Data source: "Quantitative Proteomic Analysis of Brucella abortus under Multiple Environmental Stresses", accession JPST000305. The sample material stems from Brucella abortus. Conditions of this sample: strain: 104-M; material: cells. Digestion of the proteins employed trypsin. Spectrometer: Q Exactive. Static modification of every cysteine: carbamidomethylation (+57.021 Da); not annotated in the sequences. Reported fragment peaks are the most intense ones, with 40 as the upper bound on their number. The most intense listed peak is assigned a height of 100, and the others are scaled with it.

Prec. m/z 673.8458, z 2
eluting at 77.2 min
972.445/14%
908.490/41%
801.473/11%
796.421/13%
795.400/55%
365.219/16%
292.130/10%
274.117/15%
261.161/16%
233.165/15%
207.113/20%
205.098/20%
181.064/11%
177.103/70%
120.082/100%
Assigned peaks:
365.219 → y3 +FAK
795.400 → y7
908.490 → y8 +L
205.098 → b2 +GF
292.130 → b3 +S
274.117 → b3-H2O
177.103 → a2
233.165 → internal FL-CO
261.161 → internal FL
120.082 → imm(F)
Best hit: GFSFLGMEIFAK, 90%
Theoretical neutral mass: 1345.6740 Da; Bonds covered: 5 of 11; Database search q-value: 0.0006; Observed mass: 1345.677 Da